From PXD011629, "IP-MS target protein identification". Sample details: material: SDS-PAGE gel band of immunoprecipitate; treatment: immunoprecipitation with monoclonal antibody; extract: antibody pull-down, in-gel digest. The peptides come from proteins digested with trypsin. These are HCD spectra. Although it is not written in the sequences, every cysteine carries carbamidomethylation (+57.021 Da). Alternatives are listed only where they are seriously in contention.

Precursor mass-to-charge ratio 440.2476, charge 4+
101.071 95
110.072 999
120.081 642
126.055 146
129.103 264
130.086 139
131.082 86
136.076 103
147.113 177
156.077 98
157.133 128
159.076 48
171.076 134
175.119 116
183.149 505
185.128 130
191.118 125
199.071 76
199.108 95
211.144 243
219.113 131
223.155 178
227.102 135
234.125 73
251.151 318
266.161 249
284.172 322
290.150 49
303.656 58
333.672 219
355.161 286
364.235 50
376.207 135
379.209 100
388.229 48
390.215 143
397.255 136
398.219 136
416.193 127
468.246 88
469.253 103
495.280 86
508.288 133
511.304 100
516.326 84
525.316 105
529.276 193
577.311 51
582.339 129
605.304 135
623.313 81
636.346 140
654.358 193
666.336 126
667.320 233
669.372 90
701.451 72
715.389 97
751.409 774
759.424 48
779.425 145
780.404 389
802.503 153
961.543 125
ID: QSAFLHLPLPEQIHK (very strong)
Mods: none
Elemental formula: C82H128N22O21
Precursor error: -0.7 ppm
Matched intensity: 83%
Bonds covered: 7 of 14
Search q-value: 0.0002
From protein: Integrator complex subunit 4 (INTS4, Q96HW7)
Residues: 805-819
Taxon: Homo sapiens
Precursor neutral mass: 1756.961 Da
Residues the ladder does not order: Q1-L7, P8-L9
Assigned peaks: imm H at 110.072 | y6+ at 751.409 | imm F at 120.081 | internal-LP-CO at 183.149 | b7-NH3+ at 780.404 | y2+ at 284.172 | internal-LH at 251.151 | internal-PEQ at 355.161 | y1-H2O+ at 129.103 | y2-H2O+ at 266.161 | internal-LP at 211.144 | b6-NH3+ at 667.320 | b6-H2O++ at 333.672 | b5-H2O+ at 529.276 | y5+ at 654.358 | internal-LH-CO at 223.155 | y1+ at 147.113 | b7-H2O+ at 779.425 | b7-H2O++ at 390.215 | y5-H2O+ at 636.346 | y1-NH3+ at 130.086 | internal-FLH at 398.219 | y3+ at 397.255 | internal-PE at 227.102 | y6++ at 376.207 | internal-PEQIH at 605.304 | y4-NH3+ at 508.288 | internal-AF at 219.113 | b4-H2O+ at 416.193 | b6-H2O+ at 666.336 | internal-AF-CO at 191.118 | y8+ at 961.543 | y4+ at 525.316 | internal-AFLH at 469.253 | internal-FLHL at 511.304 | internal-QIH at 379.209 | internal-PE-CO at 199.108 | a1+ at 101.071 | internal-LPEQ at 468.246 | b9-H2O++ at 495.280 | internal-SA-CO at 131.082 | b2-NH3+ at 199.071 | internal-LHL at 364.235 | internal-SA at 159.076